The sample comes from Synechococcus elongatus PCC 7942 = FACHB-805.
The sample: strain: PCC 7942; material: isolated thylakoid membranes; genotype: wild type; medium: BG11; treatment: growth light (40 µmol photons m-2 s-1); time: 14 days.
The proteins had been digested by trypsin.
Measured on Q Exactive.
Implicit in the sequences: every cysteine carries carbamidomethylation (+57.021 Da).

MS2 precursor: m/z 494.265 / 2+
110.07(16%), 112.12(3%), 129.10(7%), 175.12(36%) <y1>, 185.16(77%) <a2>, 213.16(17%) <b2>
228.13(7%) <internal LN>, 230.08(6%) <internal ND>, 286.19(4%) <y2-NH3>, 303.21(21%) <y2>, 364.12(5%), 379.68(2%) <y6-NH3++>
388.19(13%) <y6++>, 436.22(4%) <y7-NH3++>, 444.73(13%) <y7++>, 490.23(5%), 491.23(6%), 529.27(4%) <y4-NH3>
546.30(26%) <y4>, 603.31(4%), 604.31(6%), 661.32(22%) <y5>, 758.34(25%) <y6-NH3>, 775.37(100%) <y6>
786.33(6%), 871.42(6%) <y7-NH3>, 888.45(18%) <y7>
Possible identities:
1) VLNDNEKR (0.99)
Modified residues: none | Chemical formula: C40H70N14O15 | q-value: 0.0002 | Neutral mass: 986.515 Da | Order not fixed by the main ion series: N5-E6